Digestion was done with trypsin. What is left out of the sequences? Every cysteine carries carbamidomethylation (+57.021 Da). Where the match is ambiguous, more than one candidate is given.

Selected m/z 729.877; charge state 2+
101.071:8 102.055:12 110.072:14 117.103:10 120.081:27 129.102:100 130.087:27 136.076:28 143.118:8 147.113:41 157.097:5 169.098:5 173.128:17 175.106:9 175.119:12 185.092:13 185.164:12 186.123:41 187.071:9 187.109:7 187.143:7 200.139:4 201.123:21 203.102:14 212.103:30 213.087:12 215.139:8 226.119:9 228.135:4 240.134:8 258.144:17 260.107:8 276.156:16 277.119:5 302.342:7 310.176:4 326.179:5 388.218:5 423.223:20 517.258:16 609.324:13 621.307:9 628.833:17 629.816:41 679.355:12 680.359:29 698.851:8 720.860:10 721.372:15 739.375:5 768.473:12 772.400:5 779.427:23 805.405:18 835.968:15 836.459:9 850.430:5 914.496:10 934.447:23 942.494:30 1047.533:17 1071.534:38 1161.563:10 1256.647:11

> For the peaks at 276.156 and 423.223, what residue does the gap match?
Gap: 147.067 | Match: phenylalanine (F) | Residue mass: 147.068

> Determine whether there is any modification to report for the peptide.
No, none.

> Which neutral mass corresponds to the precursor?
1457.739 Da, calculated as (m/z − 1.00728) × 2.

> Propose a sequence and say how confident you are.
TTGKEYVASVFEK
Conf.: almost certain, 99%
Next best: none close

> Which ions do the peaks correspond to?
imm E at 102.055, imm F at 120.081, y(1)-H2O at 129.102, y(1)-NH3 at 130.087, imm Y at 136.076, y(1) at 147.113, int. SV-H2O at 169.098, a(2) at 175.106, b(2)-H2O at 185.092, int. GK at 186.123, int. SV at 187.109, b(2) at 203.102, y(2)-H2O at 258.144, y(2) at 276.156, int. FE at 277.119, b(4) at 388.218, y(3) at 423.223, b(5) at 517.258, y(5) at 609.324, y(11)++ at 628.833, y(12)++ at 679.355, y(6) at 680.359, precursor-NH3++ at 721.372, y(7) at 779.427, b(8) at 850.430, y(8) at 942.494, y(9) at 1071.534, y(11) at 1256.647

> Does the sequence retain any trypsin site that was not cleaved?
n = 1; after K4.

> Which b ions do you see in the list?
b2, b4, b5 and b8.